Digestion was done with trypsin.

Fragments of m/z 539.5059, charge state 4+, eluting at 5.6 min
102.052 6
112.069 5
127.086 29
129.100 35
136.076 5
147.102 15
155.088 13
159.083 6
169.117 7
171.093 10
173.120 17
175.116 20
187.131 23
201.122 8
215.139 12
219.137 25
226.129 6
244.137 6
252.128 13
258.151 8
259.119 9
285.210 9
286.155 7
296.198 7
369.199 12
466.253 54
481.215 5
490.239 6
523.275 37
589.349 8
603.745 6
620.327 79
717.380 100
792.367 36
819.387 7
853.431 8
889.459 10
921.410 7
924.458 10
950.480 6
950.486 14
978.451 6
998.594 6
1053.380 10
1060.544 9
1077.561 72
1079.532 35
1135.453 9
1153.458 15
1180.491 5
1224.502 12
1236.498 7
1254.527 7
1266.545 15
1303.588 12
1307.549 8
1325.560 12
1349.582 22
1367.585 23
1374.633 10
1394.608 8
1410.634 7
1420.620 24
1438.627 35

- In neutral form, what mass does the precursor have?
  With 1.00728 as the proton mass, (m/z − 1.00728) × 4 = 2153.994 Da.

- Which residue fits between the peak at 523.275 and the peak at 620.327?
  Peak-to-peak difference 97.052; matches proline (P), residue mass 97.053.

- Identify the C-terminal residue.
  Arginine, i.e. R.

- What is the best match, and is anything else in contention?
  LTVASHEEM[Oxidation]HN[Deamidated]TAPPGPGHR (85%)

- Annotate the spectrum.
  175.116 y(1), 369.199 y(3), 466.253 y(4), 523.275 y(5), 620.327 y(6), 717.380 y(7), 889.459 y(9), 921.410 y(17)(2+), 215.139 b(2), 1266.545 b(11), 1367.585 b(12), 1438.627 b(13), 296.198 b(3)-H2O, 1303.588 b(12)-CH4SO, 1349.582 b(12)-H2O, 1374.633 b(13)-CH4SO, 1420.620 b(13)-H2O, 1410.634 a(13), 201.122 internal TV

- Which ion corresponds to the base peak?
  Peak m/z 717.380 -> y(7): the last 7 residues (PPGPGHR), charge 1+.